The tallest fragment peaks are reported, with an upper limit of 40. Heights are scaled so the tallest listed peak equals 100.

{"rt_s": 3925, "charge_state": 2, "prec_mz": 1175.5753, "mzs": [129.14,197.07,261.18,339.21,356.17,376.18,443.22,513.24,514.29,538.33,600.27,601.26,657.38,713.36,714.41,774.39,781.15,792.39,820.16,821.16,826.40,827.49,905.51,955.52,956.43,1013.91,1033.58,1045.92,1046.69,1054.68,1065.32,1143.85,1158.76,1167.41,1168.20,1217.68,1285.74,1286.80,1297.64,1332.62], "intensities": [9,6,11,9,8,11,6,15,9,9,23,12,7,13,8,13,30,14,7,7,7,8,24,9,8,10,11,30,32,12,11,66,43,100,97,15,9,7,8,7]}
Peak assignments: 129.14 (y1-H2O) | 197.07 (b2-NH3) | 261.18 (y2) | 376.18 (y3) | 513.24 (y4) | 600.27 (y5) | 601.26 (y5 isotope) | 713.36 (y6) | 826.40 (y7) | 955.52 (y8) | 1045.92 (b18²⁺) | 1054.68 (y9)
Proposed peptides:
1) GRWPGSSLYYEVEILSHDNK - 0.90
Modifications: none | Theoretical neutral mass: 2349.1390 Da | Mass error: -1.2 ppm | Intensity explained: 21% | Bonds covered: 8 of 19 | Protein match: Delta(14)-sterol reductase LBR (Lbr, Q3U9G9) | Organism: Mus musculus | Neutral mass: 2349.136 Da | Order taken from the database: G1-E11, N19-K20

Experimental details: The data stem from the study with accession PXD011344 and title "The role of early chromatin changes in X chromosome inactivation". Organism: Mus musculus. Digestion protease: trypsin. MS/MS on Orbitrap Fusion, fragmentation by HCD. Low-resolution MS/MS; allow 0.5 m/z on fragment masses.